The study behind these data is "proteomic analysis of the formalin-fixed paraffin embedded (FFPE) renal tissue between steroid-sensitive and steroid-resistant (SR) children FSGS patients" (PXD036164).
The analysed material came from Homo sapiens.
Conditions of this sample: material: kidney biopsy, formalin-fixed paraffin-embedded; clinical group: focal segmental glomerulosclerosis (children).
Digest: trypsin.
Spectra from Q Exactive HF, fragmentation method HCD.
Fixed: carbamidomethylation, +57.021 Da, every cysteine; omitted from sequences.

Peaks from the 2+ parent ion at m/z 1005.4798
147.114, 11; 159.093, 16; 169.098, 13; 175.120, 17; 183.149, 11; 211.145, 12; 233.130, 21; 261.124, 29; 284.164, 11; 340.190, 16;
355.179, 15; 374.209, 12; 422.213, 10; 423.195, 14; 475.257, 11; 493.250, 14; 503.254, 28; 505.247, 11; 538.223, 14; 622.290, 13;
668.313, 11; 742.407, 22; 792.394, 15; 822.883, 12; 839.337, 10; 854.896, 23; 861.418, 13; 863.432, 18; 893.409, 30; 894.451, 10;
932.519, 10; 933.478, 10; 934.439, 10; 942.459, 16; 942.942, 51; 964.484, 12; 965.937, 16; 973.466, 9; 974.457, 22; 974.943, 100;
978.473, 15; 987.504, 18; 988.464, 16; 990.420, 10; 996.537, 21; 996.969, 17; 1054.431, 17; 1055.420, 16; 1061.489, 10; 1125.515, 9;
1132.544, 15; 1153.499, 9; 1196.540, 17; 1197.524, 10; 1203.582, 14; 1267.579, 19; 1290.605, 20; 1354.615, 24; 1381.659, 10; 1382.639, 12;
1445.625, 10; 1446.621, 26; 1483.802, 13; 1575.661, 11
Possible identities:
* TSLPAWSAAM(+15.99)DAGLEAM(+15.99)QK, 99%
Modified residues: oxidation on M10 and oxidation on M17; Elemental formula: C85H136N22O30S2; Precursor mass error: +10.8 ppm; Matched intensity: 27%; Bond coverage: 12 of 18; Organism: Homo sapiens; Neutral mass: 2008.945 Da; Order not shown by the fragments: T1-L3, P4-W6, G13-L14, M17-Q18
Assigned peaks: y1 147.114, imm(W) 159.093, b3-18 284.164, int PAW 355.179, y3 422.213, y4 493.250, y5 622.290, y7 792.394, y16^2 854.896, y8 863.432, y9 978.473, prec-17^2 996.969, y10 1125.515, y11-64 1132.544, y11 1196.540, y12-64 1203.582, y12 1267.579, y13-64 1290.605, y13 1354.615